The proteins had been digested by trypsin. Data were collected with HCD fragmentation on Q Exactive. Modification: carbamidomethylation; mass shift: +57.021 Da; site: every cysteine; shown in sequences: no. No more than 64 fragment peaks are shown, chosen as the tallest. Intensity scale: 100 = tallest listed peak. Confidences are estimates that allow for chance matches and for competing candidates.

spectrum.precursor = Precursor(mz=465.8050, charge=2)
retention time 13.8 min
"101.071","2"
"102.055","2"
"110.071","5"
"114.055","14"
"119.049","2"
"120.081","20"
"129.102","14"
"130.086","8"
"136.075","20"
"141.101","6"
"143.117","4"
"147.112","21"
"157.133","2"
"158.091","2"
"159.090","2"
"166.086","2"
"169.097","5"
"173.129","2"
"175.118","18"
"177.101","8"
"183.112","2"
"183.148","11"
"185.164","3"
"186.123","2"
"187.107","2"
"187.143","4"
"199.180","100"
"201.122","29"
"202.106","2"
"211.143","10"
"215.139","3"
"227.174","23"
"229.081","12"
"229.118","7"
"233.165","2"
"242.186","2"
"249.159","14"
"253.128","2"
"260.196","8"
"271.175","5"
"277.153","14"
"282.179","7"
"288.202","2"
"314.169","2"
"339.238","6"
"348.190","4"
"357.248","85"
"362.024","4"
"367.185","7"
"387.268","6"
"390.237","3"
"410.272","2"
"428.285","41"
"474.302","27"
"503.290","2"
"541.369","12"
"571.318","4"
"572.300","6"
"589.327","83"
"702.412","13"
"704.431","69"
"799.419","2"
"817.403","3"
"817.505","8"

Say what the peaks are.
147.112 (y(1) +K), 260.196 (y(2) +L), 357.248 (y(3) +P), 428.285 (y(4) +A), 541.369 (y(5) +I), 704.431 (y(6) +Y), 227.174 (b(2) +II), 390.237 (b(3) +Y), 129.102 (y(1)-H2O), 130.086 (y(1)-NH3), 242.186 (y(2)-H2O), 339.238 (y(3)-H2O), 410.272 (y(4)-H2O), 199.180 (a(2)), 141.101 (int. AP-CO), 169.097 (int. AP), 183.148 (int. PL-CO), 211.143 (int. PL), 249.159 (int. IY-CO), 277.153 (int. IY), 282.179 (int. IAP), 348.190 (int. YIA), 136.075 (Imm-Y)

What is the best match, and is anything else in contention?
IIYIAPLK
Estimated probability: 99%
Other candidates: n/a